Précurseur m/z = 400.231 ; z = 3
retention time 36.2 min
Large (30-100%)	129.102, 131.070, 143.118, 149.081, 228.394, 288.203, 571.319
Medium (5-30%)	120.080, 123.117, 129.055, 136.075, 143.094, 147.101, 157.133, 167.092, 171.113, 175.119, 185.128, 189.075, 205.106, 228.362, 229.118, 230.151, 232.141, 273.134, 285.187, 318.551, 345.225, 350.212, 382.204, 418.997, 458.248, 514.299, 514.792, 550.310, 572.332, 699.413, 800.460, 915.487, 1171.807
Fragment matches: [(143.118, "a_2"), (157.133, "int(AL-CO)"), (171.113, "b_2"), (175.119, "y_1"), (185.128, "int(AL)"), (229.118, "int(LD)"), (230.151, "int(TK)"), (288.203, "y_2"), (350.212, "y_6 2+"), (458.248, "y_8 2+"), (514.299, "y_4"), (514.792, "y_9 2+"), (550.310, "y_10 2+"), (571.319, "y_5"), (572.332, "y_5 iso1"), (699.413, "y_6"), (800.460, "y_7"), (915.487, "y_8")]
Call: VALDTKGPEIR
Certainty: high, 99%
Modifications: none
Theoretical neutral mass: 1197.6717 Da
Cleavages seen: 9 of 10
Residues the ladder does not order: P8-E9

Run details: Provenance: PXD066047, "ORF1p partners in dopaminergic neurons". Species listed for the study: Homo sapiens and Mus musculus. The sample: material: differentiated dopaminergic neurons. The proteins underwent trypsin digestion. How were the spectra acquired? On Orbitrap Exploris 480, using HCD.